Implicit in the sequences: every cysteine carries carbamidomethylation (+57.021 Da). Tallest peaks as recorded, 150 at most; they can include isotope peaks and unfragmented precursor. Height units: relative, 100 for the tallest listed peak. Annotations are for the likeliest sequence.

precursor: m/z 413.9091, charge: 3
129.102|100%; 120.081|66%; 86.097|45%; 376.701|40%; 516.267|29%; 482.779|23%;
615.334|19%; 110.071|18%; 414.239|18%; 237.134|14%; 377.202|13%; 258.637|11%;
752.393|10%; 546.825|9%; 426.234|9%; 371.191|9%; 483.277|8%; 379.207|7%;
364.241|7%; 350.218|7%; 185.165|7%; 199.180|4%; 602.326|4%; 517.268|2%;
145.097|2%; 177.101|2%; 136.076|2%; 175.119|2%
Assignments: 175.119 = y(1) +R | 379.207 = y(3) +FG | 516.267 = y(4) +H | 258.637 = y(4)²⁺ | 615.334 = y(5) +V | 752.393 = y(6) +H | 376.701 = y(6)²⁺ | 426.234 = y(7)²⁺ +V | 482.779 = y(8)²⁺ +L | 546.825 = y(9)²⁺ +K | 237.134 = VH internal | 350.218 = LVH internal | 86.097 = imm L/I | 110.071 = imm H | 120.081 = imm F | 377.202 = y(6)²⁺ 13C | 483.277 = y(8)²⁺ 13C | 517.268 = y(4) 13C
Candidate: FKLVHVHFGR (prob. 99%)
Mods: none; Molecular formula: C60H90N18O11; Precursor mass error: +1.5 ppm; Share of listed intensity explained: 68%; Protein match: Poly(A) polymerase I (pcnB, Q88DX1); Residues: 100-109; Neutral mass: 1238.705 Da; Order taken from the database: F8-G9

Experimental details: Sample from Pseudomonas putida KT2440. Sample details: strain: PaW85 (KT2440 isogenic); material: whole cells; genotype: truA deletion; medium: M9 glucose + casamino acids; time: mid-log phase. Digested with trypsin. Instrument for these spectra: LTQ Orbitrap XL.